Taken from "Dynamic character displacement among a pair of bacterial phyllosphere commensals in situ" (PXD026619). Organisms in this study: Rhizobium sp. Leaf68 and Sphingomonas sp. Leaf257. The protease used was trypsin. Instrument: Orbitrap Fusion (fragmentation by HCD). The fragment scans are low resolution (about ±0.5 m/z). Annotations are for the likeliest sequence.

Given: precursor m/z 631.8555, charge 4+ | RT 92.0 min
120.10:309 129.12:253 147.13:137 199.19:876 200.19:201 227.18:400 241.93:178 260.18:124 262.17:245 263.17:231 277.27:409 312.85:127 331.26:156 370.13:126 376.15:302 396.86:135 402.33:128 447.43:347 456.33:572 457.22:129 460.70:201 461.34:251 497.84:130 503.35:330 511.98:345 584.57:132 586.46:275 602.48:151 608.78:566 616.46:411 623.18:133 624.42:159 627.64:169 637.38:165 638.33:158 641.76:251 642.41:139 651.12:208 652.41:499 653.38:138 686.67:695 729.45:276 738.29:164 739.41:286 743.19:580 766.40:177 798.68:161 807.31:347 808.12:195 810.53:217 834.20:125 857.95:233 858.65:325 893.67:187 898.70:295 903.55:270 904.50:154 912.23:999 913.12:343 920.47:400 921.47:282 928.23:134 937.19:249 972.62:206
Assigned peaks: y13 2+ (686.67), y14 2+ (743.19), b4 (456.33), b6 (652.41), y6 (616.46), b5 2+ (277.27), y15 2+ (807.31), y5 (503.35), y8 (858.65), b17 2+ (898.70), b7 (739.41), y7 (729.45), y11 2+ (586.46), y1-H2O (129.12), y18 2+ (937.19), y16 2+ (857.95), b8 (810.53), y12 2+ (651.12), y9 (972.62), y17 2+ (893.67), parent-H2O 4+ (627.64), a6 (624.42), y3 (331.26), b6 iso1 (653.38), y1 (147.13), y18-H2O 2+ (928.23), b4 iso1 (457.22), y4 (402.33), b16 2+ (834.20), y2 (260.18)
Candidates, best first:
#1 LRDAPVSATELAEAKNELLTAALK (99%)
Chemical formula: C110H190N30O37
Theoretical neutral mass: 2523.3908 Da
Mass error: +0.8 ppm
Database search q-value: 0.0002
Source protein: Insulinase family protein (N4G62_17790, A0ABU5LVC7)